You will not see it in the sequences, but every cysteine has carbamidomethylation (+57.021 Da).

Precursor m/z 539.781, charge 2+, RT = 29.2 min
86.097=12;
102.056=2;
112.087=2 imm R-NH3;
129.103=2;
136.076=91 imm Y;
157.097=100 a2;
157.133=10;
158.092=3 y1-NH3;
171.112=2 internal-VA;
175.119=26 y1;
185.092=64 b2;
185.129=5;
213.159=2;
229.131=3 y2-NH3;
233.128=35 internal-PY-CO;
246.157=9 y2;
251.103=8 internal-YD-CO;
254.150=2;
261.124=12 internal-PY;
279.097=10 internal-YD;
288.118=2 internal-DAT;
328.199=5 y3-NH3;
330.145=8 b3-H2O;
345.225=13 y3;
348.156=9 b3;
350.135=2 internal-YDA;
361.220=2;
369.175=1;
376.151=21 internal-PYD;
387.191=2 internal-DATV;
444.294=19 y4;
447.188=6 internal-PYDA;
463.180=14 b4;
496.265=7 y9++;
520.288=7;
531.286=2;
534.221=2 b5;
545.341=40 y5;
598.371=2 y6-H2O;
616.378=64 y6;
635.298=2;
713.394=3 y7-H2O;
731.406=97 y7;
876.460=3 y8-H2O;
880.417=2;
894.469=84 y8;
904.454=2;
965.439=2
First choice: SPYDATVVAR
How sure: high, 99%
PTMs: none
Molecular formula: C47H75N13O16
Cleavages seen: 9 of 9
Measured neutral mass: 1077.547 Da
Order taken from the database: none

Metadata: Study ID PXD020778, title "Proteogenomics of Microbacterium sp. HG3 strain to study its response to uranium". Taxon: Microbacterium sp. Recorded for this sample: strain: HG3. Cleaved with trypsin. Acquisition instrument: Q Exactive HF.